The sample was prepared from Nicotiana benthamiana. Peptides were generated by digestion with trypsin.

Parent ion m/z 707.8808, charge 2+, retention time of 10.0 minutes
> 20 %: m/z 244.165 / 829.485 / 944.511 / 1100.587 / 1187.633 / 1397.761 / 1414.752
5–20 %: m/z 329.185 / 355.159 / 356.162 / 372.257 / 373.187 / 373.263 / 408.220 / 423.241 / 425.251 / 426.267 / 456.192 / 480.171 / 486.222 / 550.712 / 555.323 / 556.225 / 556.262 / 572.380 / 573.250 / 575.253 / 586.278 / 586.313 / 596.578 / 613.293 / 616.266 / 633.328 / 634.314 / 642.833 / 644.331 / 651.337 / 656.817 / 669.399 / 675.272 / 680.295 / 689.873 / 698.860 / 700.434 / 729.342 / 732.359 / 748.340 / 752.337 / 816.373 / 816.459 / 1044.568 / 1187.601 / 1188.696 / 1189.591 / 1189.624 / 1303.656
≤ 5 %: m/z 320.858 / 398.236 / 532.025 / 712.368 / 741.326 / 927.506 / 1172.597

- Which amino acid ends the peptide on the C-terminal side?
  Residue: lysine (K).

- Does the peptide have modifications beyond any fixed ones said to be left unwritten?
  No, none.

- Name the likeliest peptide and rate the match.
  1) LNSGVDEQLSKPK (99%)

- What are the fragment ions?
  y2 244.165; b4-NH3 355.159; y3 372.257; internal LSKP 426.267; internal DEQL 486.222; y5 572.380; b6 586.278; b11++ 586.313; y12-NH3++ 642.833; y12++ 651.337; y6 700.434; y7 829.485; y8 944.511; y10 1100.587; y11 1187.633; prec 1414.752

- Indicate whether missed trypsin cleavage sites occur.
  No site was missed.

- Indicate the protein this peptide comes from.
  HECT-type E3 ubiquitin transferase (LOC104222160, A0A1U7WBQ1, Nicotiana sylvestris), residues 774 to 786; number of other genes with the same peptide: 1.

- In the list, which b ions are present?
  b6 and b11.

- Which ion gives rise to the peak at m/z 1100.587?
  m/z 1100.587 is labelled y10, which refers to the last 10 residues (GVDEQLSKPK), charge 1+.